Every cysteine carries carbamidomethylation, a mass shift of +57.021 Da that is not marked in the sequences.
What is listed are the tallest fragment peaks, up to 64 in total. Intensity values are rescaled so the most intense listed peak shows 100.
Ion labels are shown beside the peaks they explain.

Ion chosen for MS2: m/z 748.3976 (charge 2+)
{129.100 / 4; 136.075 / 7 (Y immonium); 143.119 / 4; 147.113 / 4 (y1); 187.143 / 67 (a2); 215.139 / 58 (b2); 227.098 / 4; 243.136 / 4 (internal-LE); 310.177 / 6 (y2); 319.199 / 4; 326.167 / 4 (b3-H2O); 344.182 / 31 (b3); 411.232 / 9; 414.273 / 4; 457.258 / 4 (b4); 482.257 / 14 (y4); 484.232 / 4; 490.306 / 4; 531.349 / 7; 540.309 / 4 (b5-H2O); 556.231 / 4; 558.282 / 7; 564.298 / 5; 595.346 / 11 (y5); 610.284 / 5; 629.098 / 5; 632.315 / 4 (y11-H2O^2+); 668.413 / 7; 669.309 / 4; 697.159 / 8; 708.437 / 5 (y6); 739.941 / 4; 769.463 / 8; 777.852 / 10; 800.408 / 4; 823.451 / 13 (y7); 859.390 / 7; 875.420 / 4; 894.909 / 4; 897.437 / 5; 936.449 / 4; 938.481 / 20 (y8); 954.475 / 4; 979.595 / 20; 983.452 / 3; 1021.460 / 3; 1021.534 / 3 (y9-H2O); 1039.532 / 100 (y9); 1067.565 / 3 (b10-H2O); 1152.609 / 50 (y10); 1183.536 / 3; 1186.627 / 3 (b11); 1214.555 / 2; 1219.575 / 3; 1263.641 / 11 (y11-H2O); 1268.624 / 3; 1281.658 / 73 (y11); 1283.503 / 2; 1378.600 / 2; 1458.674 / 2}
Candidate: TLEITDDILATYK [99%]
Elemental formula: C67H110N14O24 | Matched intensity: 73% | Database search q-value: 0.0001 | From protein: Pyrophosphate--fructose 6-phosphate 1-phosphotransferase subunit alpha (PFP-ALPHA, A0A2R6PZ72) | Protein's organism: Actinidia chinensis

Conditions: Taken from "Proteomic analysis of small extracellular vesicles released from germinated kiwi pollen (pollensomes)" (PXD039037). The sample was taken from Actinidia chinensis. Experimental condition: material: extracellular vesicles from pollen; treatment: germinated pollen; medium: germination medium (10% sucrose, boric acid, calcium nitrate). Peptides were produced with trypsin as the protease. Measured on TripleTOF 6600.